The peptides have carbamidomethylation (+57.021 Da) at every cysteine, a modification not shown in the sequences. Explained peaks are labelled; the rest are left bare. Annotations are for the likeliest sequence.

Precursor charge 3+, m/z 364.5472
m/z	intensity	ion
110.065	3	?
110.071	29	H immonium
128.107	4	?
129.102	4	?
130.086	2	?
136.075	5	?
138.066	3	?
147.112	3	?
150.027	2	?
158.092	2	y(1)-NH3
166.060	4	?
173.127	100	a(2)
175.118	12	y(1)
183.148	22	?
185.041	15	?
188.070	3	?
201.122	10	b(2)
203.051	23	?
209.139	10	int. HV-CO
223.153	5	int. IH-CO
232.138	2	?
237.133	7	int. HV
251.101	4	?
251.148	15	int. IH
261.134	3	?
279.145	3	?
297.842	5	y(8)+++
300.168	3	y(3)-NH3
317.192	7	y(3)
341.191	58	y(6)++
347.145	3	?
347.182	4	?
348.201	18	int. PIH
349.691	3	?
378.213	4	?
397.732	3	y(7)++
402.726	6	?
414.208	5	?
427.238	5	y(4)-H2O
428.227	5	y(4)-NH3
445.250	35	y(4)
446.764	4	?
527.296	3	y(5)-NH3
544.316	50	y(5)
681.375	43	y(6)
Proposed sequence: SLPIHVQAAR (very strong)
Molecular formula: C48H82N16O13
Explained intensity: 76%
Species: Homo sapiens
Measured neutral mass: 1090.620 Da

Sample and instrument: Sample from Homo sapiens. Fragmentation was carried out by HCD.